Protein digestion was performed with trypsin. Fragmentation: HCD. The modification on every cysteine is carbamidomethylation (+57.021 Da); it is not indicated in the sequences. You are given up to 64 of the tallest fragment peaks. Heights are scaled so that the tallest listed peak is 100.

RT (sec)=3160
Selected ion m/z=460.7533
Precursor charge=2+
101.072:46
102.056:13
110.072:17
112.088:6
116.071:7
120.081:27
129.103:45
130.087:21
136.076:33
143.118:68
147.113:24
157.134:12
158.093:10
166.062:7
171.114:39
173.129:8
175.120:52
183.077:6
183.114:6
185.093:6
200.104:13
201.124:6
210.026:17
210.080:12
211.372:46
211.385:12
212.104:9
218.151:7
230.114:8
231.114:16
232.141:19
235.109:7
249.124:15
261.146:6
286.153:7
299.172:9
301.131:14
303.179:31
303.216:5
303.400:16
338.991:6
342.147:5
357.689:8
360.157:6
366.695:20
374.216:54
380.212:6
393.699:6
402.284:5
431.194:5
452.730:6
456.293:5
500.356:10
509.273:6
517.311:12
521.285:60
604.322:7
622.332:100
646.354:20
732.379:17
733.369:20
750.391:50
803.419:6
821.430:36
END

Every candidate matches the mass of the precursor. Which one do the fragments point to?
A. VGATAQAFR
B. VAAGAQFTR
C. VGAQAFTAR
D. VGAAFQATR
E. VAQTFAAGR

Select E (VAQTFAAGR). The counts of b and y ions that match are 4 for A, 6 for B, 2 for C, 4 for D and 11 for E.

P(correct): 99%
Interpreted peaks:
* 101.07 = imm. Q
* 112.09 = imm. R-NH3
* 120.08 = imm. F
* 143.12 = a2
* 158.09 = y1-NH3
* 171.11 = b2
* 175.12 = y1
* 200.10 = int(AQ)
* 212.10 = int(QT-H2O)
* 230.11 = int(QT)
* 231.11 = int(TF-H2O)
* 232.14 = y2
* 249.12 = int(TF)
* 261.15 = y5++
* 286.15 = y3-NH3
* 299.17 = b3
* 303.18 = y3
* 366.70 = y7-H2O++
* 374.22 = y4
* 521.29 = y5
* 604.32 = y6-H2O
* 622.33 = y6
* 732.38 = y7-H2O
* 733.37 = y7-NH3
* 750.39 = y7
* 803.42 = y8-H2O
* 821.43 = y8